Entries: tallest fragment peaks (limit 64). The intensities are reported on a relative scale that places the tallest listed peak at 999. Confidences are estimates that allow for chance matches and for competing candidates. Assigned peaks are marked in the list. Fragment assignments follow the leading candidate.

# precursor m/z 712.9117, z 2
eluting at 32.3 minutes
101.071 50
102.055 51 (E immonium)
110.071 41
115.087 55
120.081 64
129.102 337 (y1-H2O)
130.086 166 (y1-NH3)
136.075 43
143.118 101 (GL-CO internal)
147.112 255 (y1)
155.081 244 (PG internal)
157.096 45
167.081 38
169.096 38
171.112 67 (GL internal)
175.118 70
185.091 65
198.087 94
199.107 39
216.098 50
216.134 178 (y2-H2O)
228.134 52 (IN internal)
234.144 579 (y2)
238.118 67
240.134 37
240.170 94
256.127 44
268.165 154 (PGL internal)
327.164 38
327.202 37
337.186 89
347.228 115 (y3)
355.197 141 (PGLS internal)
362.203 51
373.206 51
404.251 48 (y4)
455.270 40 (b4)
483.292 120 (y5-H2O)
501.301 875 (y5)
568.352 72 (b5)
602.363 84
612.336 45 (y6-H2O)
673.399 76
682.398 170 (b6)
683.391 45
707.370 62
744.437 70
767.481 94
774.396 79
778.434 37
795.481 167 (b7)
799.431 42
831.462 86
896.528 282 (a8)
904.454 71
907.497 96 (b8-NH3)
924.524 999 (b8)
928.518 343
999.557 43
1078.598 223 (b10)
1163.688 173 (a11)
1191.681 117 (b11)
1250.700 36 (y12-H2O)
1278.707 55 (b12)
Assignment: RINALNLEPGLSK - high, 99%
Modified residues: none; Chemical formula: C62H109N19O19; Matched intensity: 72%; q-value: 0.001; From protein: Uncharacterized protein (PCOR1329_LOCUS23611, A0ABN9RUF8); Position in protein: 47-59; Neutral mass: 1423.809 Da; Residues the ladder does not order: R1-A4

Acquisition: Species: Prorocentrum donghaiense. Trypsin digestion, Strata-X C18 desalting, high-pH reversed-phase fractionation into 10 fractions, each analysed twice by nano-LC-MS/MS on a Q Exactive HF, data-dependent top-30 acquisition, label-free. Sample details: material: cells (field phytoplankton); setting: coastal sea, dinoflagellate bloom area; extract: tryptic peptides, high-pH reversed-phase fraction. Enzyme: trypsin. Spectra from Q Exactive HF, fragmentation method HCD.